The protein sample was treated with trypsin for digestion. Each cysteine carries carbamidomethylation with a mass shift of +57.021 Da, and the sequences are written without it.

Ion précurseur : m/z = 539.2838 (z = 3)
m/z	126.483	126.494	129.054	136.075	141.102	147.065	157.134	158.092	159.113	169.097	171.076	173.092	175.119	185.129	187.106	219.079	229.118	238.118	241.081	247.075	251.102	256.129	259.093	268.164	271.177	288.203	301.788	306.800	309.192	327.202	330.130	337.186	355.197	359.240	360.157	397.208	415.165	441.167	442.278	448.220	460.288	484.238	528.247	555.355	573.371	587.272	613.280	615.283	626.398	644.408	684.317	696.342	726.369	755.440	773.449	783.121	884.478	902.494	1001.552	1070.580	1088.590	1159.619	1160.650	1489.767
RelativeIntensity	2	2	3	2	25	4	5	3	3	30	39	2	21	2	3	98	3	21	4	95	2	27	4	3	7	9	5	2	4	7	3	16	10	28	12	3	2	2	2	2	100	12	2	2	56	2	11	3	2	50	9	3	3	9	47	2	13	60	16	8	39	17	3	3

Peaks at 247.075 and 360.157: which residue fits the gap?
The spacing comes out at 113.082. That corresponds to leucine or isoleucine (L/I), residue mass 113.084.

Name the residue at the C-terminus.
The residue is arginine (R).

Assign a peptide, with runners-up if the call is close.
DMLPASVEEALTALR
Match confidence: 99%

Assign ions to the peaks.
141.102  PA-28 internal
157.134  AL-28 internal
158.092  y1-17
159.113  SV-28 internal
169.097  PA internal
173.092  TA internal
175.119  y1
185.129  AL internal
187.106  SV internal
219.079  a2
229.118  VE internal
238.118  PAS-18 internal
241.081  EE-18 internal
247.075  b2
256.129  PAS internal
259.093  EE internal
271.177  y2-17
288.203  y2
330.130  EEA internal
355.197  PASV internal
359.240  y3
360.157  b3
442.278  y4-18
460.288  y4
484.238  PASVE internal
528.247  b5
555.355  y5-18
573.371  y5
613.280  PASVEE internal
615.283  b6
626.398  y6-18
644.408  y6
696.342  b7-18
755.440  y7-18
773.449  y7
884.478  y8-18
902.494  y8
1001.552  y9
1070.580  y10-18
1088.590  y10
1159.619  y11